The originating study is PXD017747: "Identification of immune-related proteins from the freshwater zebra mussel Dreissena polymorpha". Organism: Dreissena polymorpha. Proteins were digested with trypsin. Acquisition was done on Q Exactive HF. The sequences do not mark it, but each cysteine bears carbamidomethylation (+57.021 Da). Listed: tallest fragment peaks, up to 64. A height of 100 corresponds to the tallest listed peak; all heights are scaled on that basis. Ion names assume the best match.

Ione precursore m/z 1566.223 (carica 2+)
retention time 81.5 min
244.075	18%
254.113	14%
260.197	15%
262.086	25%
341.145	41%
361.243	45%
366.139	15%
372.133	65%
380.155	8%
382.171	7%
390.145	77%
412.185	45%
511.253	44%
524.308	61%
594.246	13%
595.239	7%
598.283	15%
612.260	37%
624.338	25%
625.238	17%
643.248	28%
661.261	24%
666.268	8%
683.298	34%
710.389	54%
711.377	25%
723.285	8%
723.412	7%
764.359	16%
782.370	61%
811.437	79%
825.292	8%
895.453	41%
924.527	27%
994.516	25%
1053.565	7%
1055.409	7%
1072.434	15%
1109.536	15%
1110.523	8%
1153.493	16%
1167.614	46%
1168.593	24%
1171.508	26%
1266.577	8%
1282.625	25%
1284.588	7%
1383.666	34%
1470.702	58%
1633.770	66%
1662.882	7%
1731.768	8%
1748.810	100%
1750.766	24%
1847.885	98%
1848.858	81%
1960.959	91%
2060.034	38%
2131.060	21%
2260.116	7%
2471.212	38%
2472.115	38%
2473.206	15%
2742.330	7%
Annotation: 260.197 (y2); 361.243 (y3); 524.308 (y4); 710.389 (y5); 811.437 (y6); 924.527 (y7); 1053.565 (y8); 1167.614 (y9); 1282.625 (y10); 1470.702 (y12); 1633.770 (y13); 1847.885 (y15); 1960.959 (y16); 2060.034 (y17); 2131.060 (y18); 2260.116 (y19); 2471.212 (y21); 2742.330 (y24); 262.086 (b2); 390.145 (b3); 661.261 (b6); 1072.434 (b10); 1171.508 (b11); 1284.588 (b12); 1383.666 (b13); 1748.810 (b16); 244.075 (b2-H2O); 372.133 (b3-H2O); 643.248 (b6-H2O); 1055.409 (b10-NH3); 1153.493 (b11-H2O); 1266.577 (b12-H2O); 1731.768 (b16-NH3); 341.145 (int. PNE); 412.185 (int. PNEA); 511.253 (int. PNEAV); 612.260 (int. PSSPNE); 624.338 (int. PNEAVI)
Possible identities:
* CTQPSSPNEAVIVDYSTDNEITWYTLK (confidence 0.99)
Modifications: only the fixed ones | Chemical formula: C137H207N33O49S | Calculated mass: 3130.4441 Da | Intensity explained: 73% | Bonds covered: 21 of 26 | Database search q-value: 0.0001 | Protein's organism: Dreissena polymorpha | Measured neutral mass: 3130.431 Da